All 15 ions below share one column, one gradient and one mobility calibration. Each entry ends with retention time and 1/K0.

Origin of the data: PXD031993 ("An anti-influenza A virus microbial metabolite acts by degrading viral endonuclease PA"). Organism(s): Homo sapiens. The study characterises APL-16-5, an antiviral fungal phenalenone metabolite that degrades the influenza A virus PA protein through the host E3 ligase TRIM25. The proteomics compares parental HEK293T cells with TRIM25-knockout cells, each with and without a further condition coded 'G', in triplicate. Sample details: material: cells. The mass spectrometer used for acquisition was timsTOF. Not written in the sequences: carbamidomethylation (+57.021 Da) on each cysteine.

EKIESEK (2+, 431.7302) RT 3.6 min; 1/K0 = 0.774
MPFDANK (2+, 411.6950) RT 18.8 min; 1/K0 = 0.772
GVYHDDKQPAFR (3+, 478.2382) RT 10.9 min; 1/K0 = 0.817
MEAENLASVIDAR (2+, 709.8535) RT 53.7 min; 1/K0 = 0.997
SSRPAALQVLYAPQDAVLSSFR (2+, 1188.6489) RT 84.1 min; 1/K0 = 1.277
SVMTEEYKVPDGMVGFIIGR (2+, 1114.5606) RT 76.0 min; 1/K0 = 1.263
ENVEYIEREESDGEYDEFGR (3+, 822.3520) RT 40.8 min; 1/K0 = 0.931
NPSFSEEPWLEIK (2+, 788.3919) RT 66.2 min; 1/K0 = 1.067
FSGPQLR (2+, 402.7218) RT 18.9 min; 1/K0 = 0.826
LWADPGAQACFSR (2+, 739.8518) RT 44.2 min; 1/K0 = 1.001
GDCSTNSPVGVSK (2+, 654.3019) RT 10.6 min; 1/K0 = 0.932
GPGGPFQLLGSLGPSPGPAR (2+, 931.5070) RT 77.3 min; 1/K0 = 1.142
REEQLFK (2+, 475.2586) RT 13.0 min; 1/K0 = 0.812
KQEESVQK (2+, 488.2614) RT 1.1 min; 1/K0 = 0.811
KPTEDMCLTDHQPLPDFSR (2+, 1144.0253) RT 42.3 min; 1/K0 = 1.249